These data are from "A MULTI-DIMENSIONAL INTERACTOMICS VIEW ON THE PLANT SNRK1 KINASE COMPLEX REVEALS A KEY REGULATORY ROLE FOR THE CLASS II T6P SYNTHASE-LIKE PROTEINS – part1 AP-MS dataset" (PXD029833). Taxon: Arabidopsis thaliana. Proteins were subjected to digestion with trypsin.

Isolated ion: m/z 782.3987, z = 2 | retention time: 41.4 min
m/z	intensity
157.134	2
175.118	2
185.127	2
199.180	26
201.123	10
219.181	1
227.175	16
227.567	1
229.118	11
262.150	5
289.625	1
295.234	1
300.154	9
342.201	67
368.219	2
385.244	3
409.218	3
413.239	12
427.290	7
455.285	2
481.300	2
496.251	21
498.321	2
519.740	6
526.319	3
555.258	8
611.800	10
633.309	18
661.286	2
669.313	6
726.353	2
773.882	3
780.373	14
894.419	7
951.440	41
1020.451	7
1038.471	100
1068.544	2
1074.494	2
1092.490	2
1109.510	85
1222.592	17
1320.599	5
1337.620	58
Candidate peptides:
- LLDLASGNFHSFSR - 0.99
Modified residues: none
Formula: C70H106N20O21
Mass error: -0.8 ppm
Share of listed intensity explained: 96%
Backbone bonds with an ion: 12 of 13
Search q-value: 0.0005
Source protein: Alpha,alpha-trehalose-phosphate synthase [UDP-forming] 5 (TPS5, O23617)
Protein positions: 9-22
Neutral mass: 1562.783 Da
Termini: one end was not made by the enzyme
Assigned peaks: 157.134 -> int(LA-CO), 175.118 -> y1, 185.127 -> int(LA), 199.180 -> a2, 201.123 -> int(LD-CO), 227.175 -> b2, 229.118 -> int(LD), 262.150 -> y2, 300.154 -> int(DLA), 342.201 -> b3, 409.218 -> y3, 413.239 -> int(LDLA), 427.290 -> a4, 455.285 -> b4, 496.251 -> y4, 519.740 -> y9²⁺, 526.319 -> b5, 555.258 -> y10²⁺, 611.800 -> y11²⁺, 633.309 -> y5, 669.313 -> y12²⁺, 773.882 -> p-NH3²⁺, 780.373 -> y6, 894.419 -> y7, 951.440 -> y8, 1038.471 -> y9, 1068.544 -> b10, 1092.490 -> y10-NH3, 1109.510 -> y10, 1222.592 -> y11, 1320.599 -> y12-NH3, 1337.620 -> y12